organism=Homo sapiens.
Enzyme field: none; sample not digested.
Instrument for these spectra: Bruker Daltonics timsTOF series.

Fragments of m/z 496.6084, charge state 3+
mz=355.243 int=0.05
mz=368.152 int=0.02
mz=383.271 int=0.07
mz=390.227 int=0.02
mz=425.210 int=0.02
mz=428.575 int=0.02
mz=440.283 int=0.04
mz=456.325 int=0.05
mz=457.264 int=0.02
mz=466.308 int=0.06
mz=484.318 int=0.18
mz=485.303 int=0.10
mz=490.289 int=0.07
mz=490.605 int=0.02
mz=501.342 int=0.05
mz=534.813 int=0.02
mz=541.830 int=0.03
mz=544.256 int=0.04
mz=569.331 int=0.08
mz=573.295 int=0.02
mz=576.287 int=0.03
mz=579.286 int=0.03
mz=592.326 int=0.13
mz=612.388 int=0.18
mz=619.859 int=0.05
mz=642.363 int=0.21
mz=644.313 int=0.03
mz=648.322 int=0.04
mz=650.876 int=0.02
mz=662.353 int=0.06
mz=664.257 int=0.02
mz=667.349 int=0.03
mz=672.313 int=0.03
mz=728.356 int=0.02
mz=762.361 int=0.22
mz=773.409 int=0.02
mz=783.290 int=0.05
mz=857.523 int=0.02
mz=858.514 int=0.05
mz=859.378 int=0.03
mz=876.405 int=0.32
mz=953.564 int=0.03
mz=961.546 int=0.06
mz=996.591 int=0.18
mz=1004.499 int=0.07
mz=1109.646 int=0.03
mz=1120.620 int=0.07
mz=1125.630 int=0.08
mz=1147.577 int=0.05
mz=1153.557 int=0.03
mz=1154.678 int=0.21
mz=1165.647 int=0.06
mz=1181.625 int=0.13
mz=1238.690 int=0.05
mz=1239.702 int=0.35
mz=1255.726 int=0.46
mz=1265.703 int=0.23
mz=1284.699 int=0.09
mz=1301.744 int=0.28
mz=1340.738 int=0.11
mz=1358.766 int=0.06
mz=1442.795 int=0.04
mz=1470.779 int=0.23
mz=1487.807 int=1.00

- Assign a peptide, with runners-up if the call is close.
  RLLTKNNRWTW
Chance of being right: 0.99

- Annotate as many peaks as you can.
  648.322 -> y4; 762.361 -> y5; 876.405 -> y6; 1004.499 -> y7; 383.271 -> b3; 484.318 -> b4; 996.591 -> b8; 642.363 -> b10++; 859.378 -> y6-NH3; 466.308 -> b4-H2O; 490.289 -> b8-NH3++; 1165.647 -> b9-NH3; 1265.703 -> b10-H2O; 456.325 -> a4; 490.605 -> parent-H2O+++; 1487.807 -> parent

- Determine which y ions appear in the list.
  y4, y5, y6 and y7.

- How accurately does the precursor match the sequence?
  -8.3 ppm, based on a calculated m/z of 496.6125.

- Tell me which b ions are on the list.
  b3, b4, b8 and b10.